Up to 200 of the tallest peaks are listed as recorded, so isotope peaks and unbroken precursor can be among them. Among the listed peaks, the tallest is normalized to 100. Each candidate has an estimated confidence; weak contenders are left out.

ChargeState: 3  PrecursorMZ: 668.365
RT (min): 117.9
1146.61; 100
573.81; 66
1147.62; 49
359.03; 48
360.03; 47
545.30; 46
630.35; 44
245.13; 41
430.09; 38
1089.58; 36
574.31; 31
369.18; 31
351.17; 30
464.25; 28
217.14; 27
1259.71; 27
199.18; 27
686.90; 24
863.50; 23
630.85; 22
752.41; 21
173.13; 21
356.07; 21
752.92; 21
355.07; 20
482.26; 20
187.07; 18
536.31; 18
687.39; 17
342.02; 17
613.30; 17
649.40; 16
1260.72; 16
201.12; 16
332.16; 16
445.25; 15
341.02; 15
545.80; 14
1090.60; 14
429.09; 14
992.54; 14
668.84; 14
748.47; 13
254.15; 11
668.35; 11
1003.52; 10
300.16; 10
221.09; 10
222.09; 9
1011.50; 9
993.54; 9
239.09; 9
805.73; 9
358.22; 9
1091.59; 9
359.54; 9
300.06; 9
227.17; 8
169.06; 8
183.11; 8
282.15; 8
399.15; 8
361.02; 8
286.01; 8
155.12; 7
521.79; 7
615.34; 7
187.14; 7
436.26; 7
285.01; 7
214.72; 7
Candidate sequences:
1) EGLSLMLIGPEDVINFKK [99%]
Modifications: none
Elemental formula: C91H151N21O27S
Theoretical neutral mass: 2002.0809 Da
Measured neutral mass: 2002.073 Da
Fragment ions: 169.06 b(2)-H2O, 173.13 internal-LS-CO, 183.11 internal-LS-H2O, 187.07 b(2), 199.18 internal-LI-CO, 201.12 internal-LS, 217.14 internal-LM-CO, 227.17 internal-LI, 245.13 internal-LM, 282.15 b(3)-H2O, 300.16 b(3), 332.16 internal-SLM, 358.22 internal-LML, 369.18 b(4)-H2O, 399.15 internal-GPED, 482.26 b(5)-H2O, 536.31 y(4), 545.30 y(9)^2, 573.81 y(10)^2, 574.31 y(10)^2 isotope, 613.30 b(6)-H2O, 630.35 y(11)^2, 630.85 y(11)^2 isotope, 649.40 y(5), 686.90 y(12)^2, 748.47 y(6), 752.41 y(13)^2, 752.92 y(13)^2 isotope, 863.50 y(7), 992.54 y(8), 993.54 y(8) isotope, 1089.58 y(9), 1146.61 y(10), 1147.62 y(10) isotope, 1259.71 y(11)

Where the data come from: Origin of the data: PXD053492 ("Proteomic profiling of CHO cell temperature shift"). The sample comes from Cricetulus griseus. Conditions of this sample: strain: CHO-K1 (monoclonal antibody producing); material: cells; medium: SFM-II; treatment: 37 °C (no shift). enzyme=trypsin. For these measurements the instrument was Orbitrap Eclipse and fragmentation was done by HCD.